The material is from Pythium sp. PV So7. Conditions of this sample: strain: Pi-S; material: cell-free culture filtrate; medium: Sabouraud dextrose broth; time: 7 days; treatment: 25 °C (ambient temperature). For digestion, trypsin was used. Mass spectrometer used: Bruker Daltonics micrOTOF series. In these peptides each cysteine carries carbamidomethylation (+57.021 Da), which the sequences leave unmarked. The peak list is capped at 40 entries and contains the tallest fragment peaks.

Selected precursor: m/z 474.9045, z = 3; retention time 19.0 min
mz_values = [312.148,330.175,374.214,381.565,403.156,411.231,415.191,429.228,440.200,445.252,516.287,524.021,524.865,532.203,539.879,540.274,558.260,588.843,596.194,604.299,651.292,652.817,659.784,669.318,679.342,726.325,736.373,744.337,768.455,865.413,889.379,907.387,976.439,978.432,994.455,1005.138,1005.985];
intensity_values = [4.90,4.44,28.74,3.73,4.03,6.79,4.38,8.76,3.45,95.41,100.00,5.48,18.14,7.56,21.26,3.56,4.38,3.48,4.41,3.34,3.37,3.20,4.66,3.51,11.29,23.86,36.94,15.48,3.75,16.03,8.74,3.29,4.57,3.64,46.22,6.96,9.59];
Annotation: 374.214 (y3), 445.252 (y4), 516.287 (y5), 679.342 (y6), 736.373 (y7), 865.413 (y8), 994.455 (y9), 429.228 (b4), 744.337 (b7), 907.387 (b8), 978.432 (b9), 976.439 (y9-H2O), 411.231 (b4-H2O), 540.274 (b5-H2O), 669.318 (b6-H2O), 726.325 (b7-H2O), 889.379 (b8-H2O)
Match: DLTVEEGYAAAQR
Estimated probability: 99%
Mods: none
Molecular formula: C60H95N17O23
Error: +9.1 ppm
Matched intensity: 77%
From protein: Endoribonuclease L-PSP/chorismate mutase-like domain-containing protein (P43SY_007886, A0AAD5QB15)
Protein positions: 57-69
Neutral mass: 1421.692 Da